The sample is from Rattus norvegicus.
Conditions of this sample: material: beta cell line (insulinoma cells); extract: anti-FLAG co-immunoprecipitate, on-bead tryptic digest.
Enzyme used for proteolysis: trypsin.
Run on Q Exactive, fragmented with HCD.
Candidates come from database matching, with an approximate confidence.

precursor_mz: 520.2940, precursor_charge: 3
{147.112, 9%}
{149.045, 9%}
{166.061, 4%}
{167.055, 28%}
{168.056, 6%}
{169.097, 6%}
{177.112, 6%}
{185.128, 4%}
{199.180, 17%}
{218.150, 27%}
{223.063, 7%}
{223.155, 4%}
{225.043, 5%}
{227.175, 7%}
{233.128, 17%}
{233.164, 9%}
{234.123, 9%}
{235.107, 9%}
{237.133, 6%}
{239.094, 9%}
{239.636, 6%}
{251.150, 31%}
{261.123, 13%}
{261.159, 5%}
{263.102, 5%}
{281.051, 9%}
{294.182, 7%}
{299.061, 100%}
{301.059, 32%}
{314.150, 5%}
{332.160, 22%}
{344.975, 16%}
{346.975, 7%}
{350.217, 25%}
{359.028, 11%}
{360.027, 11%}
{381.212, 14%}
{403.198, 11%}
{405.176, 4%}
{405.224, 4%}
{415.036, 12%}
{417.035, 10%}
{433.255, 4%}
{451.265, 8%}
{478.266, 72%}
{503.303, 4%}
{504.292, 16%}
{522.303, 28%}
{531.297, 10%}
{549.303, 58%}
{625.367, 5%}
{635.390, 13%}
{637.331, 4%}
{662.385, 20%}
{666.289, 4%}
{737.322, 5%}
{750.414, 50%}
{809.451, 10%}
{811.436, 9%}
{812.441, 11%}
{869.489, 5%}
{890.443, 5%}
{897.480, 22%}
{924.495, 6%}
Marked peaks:
147.11 → y1
169.10 → AP internal
185.13 → AL internal
218.15 → y2
223.16 → a2
233.13 → PY-28 internal
233.16 → FL-28 internal
235.11 → YA internal
237.13 → HV internal
239.64 → y4(2+)
251.15 → b2
261.12 → PY internal
261.16 → FL internal
263.10 → DF internal
332.16 → APY internal
350.22 → b3
381.21 → y3
403.20 → APYA internal
433.26 → b4-18
451.27 → b4
478.27 → y4
504.29 → b5-18
522.30 → b5
549.30 → y5
635.39 → b6
662.39 → y6
750.41 → b7
809.45 → y7
869.49 → a8
897.48 → b8
Leading candidate: LHVTALDFLAPYAK - 0.99
Mods: none
Molecular formula: C75H115N17O19
Source protein: 60S ribosome subunit biogenesis protein NIP7 homolog (Nip7, Q9WV50)
Organism: Rattus norvegicus
Precursor neutral mass: 1557.860 Da
Residues the ladder does not order: L1-H2